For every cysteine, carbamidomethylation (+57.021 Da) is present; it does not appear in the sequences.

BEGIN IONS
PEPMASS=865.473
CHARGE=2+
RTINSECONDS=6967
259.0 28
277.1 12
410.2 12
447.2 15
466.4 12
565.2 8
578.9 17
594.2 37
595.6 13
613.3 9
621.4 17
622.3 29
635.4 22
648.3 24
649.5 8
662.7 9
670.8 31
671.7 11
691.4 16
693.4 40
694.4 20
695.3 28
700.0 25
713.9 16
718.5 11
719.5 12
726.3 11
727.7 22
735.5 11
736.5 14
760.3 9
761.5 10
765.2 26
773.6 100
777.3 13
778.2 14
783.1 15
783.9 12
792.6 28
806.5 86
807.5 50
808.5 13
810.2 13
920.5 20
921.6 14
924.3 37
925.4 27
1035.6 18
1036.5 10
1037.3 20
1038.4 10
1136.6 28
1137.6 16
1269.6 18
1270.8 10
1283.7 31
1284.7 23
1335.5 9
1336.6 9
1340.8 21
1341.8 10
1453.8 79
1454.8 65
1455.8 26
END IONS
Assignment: LAPLAKVINDTFGIEE [99%]
Mods: none | Theoretical neutral mass: 1728.9298 Da | Matched intensity: 64% | Bond coverage: 11 of 15 | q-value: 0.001 | Peptide ends: one end was not made by the enzyme
Peak annotations:
y2-H2O	259.0
y2	277.1
y4	447.2
b5	466.4
y5	594.2
b13 2+	670.8
b7	693.4
b7 M+1	694.4
y6	695.3
y14 2+	773.6
b8	806.5
b8 M+1	807.5
y7	810.2
b9	920.5
b9 M+1	921.6
y8	924.3
y8 M+1	925.4
b10	1035.6
b10 M+1	1036.5
y9	1037.3
y9 M+1	1038.4
b11	1136.6
b11 M+1	1137.6
b12	1283.7
b12 M+1	1284.7
y12	1335.5
y12 M+1	1336.6
b13	1340.8
b13 M+1	1341.8
b14	1453.8
b14 M+1	1454.8

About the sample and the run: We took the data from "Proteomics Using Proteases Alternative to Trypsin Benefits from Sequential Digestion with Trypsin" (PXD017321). Taxonomy: Schizosaccharomyces pombe OY26. The sample: strain: oy26; material: whole cell lysate; extract: in-gel digest with GluC. Protease: Glu-C. Instrument: LTQ Orbitrap Elite, CID. Fragment m/z values are accurate only to about 0.5.